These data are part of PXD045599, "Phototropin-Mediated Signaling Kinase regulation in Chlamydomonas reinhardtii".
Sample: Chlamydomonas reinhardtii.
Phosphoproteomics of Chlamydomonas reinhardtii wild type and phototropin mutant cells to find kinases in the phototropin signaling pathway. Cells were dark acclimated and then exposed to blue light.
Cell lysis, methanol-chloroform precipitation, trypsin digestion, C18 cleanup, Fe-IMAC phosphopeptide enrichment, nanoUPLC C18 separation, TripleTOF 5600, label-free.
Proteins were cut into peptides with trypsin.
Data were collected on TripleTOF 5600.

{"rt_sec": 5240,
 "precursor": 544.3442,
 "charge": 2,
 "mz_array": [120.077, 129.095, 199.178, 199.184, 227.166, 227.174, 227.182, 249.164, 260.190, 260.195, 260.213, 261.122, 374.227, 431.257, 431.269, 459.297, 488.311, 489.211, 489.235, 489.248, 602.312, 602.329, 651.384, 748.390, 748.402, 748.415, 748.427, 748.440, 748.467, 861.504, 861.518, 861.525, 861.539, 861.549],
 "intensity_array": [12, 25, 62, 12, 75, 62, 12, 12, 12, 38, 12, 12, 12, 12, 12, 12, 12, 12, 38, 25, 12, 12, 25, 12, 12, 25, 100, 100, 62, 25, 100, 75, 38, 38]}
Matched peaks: 260.195 = y2 +LK | 488.311 = y4 +LD | 651.384 = y5 +Y | 748.427 = y6 +P | 861.504 = y7 +L | 431.257 = y7^2+ | 227.174 = b2 +LI | 199.178 = a2 | 489.235 = int PYLD
Suggested sequence: LILPYLDLK
Conf.: 0.98
Formula: C54H90N10O13
Mass error: +4.6 ppm
Explained intensity: 33%
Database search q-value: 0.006
From protein: Isocitrate dehydrogenase [NADP] (CHLRE_04g214500v5, A0A2K3DTT8)
Position in protein: 61-69
Species: Chlamydomonas reinhardtii
Measured neutral mass: 1086.674 Da
Residues whose order the peaks leave open: L6-D7, L8-K9